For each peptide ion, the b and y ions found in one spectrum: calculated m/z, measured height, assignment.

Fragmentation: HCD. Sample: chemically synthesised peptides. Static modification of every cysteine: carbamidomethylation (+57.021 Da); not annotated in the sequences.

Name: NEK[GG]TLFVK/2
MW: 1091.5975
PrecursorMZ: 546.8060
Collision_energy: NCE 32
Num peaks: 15
147.113 769 y1
244.093 260 b2
246.181 500 y2
393.250 470 y3
425.263 100 y6++
486.231 230 b3
489.785 539 y7++
506.334 300 y4
587.278 40 b4
607.381 999 y5
700.362 80 b5
847.431 110 b6
849.519 939 y6
946.499 80 b7
978.562 240 y7

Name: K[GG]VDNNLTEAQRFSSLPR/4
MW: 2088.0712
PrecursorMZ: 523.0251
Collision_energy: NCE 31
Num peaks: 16
175.119 20 y1
272.172 20 y2
342.214 20 b2
343.167 30 b5++
450.233 20 b7++
457.241 10 b3
495.778 40 y8++
531.296 230 y9++
559.320 10 y5
571.283 60 b4
595.817 420 y10++
646.341 999 y11++
685.326 270 b5
702.883 50 y12++
706.388 20 y6
798.410 30 b6

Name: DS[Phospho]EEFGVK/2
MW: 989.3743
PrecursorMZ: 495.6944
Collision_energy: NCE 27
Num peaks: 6
147.113 999 y1
246.181 80 y2
303.203 460 y3
450.271 669 y4
579.314 849 y5
708.356 280 y6

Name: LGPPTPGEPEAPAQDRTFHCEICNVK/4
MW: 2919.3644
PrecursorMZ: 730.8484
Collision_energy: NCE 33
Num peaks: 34
147.113 130 y1
171.113 210 b2
246.181 70 y2
268.166 100 b3
360.224 100 y3
365.218 30 b4
466.266 80 b5
520.255 240 y4
530.239 60 y8++
625.626 400 y15+++
633.339 140 y5
649.305 100 y16+++
654.297 60 y10++
692.319 30 y17+++
724.670 300 y18+++
732.348 80 y11++
749.383 70 b8
762.381 120 y6
767.684 20 y19+++
789.861 40 y12++
819.042 240 y21+++
853.891 120 y13++
854.390 100 b23+++
889.409 250 y14++
917.427 30 y24+++
922.412 210 y7
937.935 999 y15++
973.454 310 y16++
1037.975 150 y17++
1059.471 60 y8
1086.502 969 y18++
1151.023 70 y19++
1179.534 140 y20++
1228.060 140 y21++

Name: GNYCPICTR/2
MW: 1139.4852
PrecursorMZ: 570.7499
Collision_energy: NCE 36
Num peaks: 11
172.072 150 b2
175.119 60 y1
276.167 30 y2
323.671 40 y5++
335.135 140 b3
403.686 20 y6++
436.197 100 y3
549.281 60 y4
646.334 999 y5
806.365 230 y6
969.428 70 y7